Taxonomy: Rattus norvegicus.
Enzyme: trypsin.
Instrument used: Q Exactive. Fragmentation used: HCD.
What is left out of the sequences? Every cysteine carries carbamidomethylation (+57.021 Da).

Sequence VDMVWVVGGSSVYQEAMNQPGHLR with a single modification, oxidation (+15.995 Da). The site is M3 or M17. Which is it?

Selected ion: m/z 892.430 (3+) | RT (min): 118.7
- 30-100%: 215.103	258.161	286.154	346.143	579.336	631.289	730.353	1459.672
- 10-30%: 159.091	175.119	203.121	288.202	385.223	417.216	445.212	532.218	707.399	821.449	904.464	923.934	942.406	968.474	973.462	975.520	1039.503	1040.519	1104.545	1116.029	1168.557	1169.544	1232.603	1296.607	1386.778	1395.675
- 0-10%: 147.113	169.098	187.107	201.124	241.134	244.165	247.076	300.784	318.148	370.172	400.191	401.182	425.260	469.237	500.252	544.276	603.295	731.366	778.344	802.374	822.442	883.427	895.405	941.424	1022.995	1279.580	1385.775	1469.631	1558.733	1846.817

M17 is the modified position, so the peptide reads VDMVWVVGGSSVYQEAM[+15.9949]NQPGHLR. A modification at M17 accounts for b3 at 346.143, b5 at 631.289 and y12 at 1459.672, whereas one at M3 does not.

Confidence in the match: 0.99
Labelled peaks:
b3 346.143
y5 579.336
VW internal 286.154
b5 631.289
y12 1459.672
b2 215.103
VW-28 internal 258.161
b6 730.353
b4 445.212
y11 1296.607
y9 1039.503
y1 175.119
y18^2+ 973.462
y10 1168.557
imm(W) 159.091
a4 417.216
y17^2+ 923.934
y12-64 1395.675
DMVW internal 532.218
y7 821.449
y8 968.474
y2 288.202
y20^2+ 1116.029
y6 707.399
VWV internal 385.223
y11-64 1232.603
y10-64 1104.545
y19^2+ 1022.995
a5 603.295
y3 425.260
DM internal 247.076
a3 318.148
y17 1846.817
a2 187.107
y11-17 1279.580
y16^2+ 895.405
y13 1558.733